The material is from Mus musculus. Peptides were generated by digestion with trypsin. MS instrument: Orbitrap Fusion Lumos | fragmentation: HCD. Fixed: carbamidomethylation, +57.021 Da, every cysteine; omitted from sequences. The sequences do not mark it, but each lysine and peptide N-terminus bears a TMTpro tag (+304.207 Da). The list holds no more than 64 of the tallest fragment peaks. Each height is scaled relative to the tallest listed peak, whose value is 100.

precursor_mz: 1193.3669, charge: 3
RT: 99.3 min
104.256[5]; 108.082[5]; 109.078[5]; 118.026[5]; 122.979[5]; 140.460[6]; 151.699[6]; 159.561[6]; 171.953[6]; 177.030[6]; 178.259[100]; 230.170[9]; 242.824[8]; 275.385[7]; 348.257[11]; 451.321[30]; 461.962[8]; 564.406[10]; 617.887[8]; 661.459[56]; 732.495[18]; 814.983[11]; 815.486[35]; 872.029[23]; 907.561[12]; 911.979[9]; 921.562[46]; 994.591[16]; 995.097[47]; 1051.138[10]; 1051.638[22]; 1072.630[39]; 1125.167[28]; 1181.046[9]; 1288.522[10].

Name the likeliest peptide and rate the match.
* ESKKEDLVFIFWAPENAPLK, probability 99%

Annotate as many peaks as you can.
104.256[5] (unassigned); 108.082[5] (unassigned); 109.078[5] (unassigned); 118.026[5] (unassigned); 122.979[5] (unassigned); 140.460[6] (unassigned); 151.699[6] (unassigned); 159.561[6] (unassigned); 171.953[6] (unassigned); 177.030[6] (unassigned); 178.259[100] (unassigned); 230.170[9] (unassigned); 242.824[8] (unassigned); 275.385[7] (unassigned); 348.257[11] (unassigned); 451.321[30] (y1); 461.962[8] (unassigned); 564.406[10] (y2); 617.887[8] (unassigned); 661.459[56] (y3); 732.495[18] (y4); 814.983[11] (unassigned); 815.486[35] (b6(2+)); 872.029[23] (b7(2+)); 907.561[12] (unassigned); 911.979[9] (unassigned); 921.562[46] (b8(2+)); 994.591[16] (unassigned); 995.097[47] (b9(2+)); 1051.138[10] (unassigned); 1051.638[22] (b10(2+)); 1072.630[39] (y7); 1125.167[28] (b11(2+)); 1181.046[9] (unassigned); 1288.522[10] (unassigned).